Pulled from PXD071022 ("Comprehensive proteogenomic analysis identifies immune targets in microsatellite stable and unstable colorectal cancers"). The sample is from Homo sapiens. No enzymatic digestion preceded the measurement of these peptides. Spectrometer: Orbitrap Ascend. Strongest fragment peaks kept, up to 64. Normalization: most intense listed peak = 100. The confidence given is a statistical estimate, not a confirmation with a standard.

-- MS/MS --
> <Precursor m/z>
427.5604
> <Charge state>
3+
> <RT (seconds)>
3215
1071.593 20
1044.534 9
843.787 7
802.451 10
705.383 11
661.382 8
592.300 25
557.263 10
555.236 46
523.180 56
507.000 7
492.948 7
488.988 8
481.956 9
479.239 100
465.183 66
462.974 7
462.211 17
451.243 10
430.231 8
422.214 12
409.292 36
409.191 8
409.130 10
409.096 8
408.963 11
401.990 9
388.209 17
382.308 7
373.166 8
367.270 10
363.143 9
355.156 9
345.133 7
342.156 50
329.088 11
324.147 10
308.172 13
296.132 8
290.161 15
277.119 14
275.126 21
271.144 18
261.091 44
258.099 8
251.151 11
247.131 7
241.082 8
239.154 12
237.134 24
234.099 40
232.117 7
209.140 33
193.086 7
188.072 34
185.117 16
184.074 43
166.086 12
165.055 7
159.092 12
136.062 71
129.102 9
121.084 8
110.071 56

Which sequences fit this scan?
HVANGPLLHHW
Probability correct: 99%
Could also be: none

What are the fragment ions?
- y2, 342.156
- y4, 592.300
- y5, 705.383
- y7^2, 430.231
- y9, 1044.534
- b2, 237.134
- b3, 308.172
- b4, 422.214
- b5, 479.239
- b8, 802.451
- y2-H2O, 324.147
- b3-H2O, 290.161
- b5-NH3, 462.211
- a2, 209.140
- a5, 451.243
- LHH internal, 388.209
- imm. H, 110.071
- imm. W, 159.092

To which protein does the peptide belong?
Protein RRP5 homolog (PDCD11, Q14690), residues 672 to 682.

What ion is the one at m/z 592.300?
The identity of the m/z 592.300 peak is y4: the last 4 residues (LHHW), charge 1+.

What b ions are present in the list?
b2, b3, b4, b5 and b8.

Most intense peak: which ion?
At m/z 479.239 the ion is b5, which denotes the first 5 residues (HVANG), charge 1+.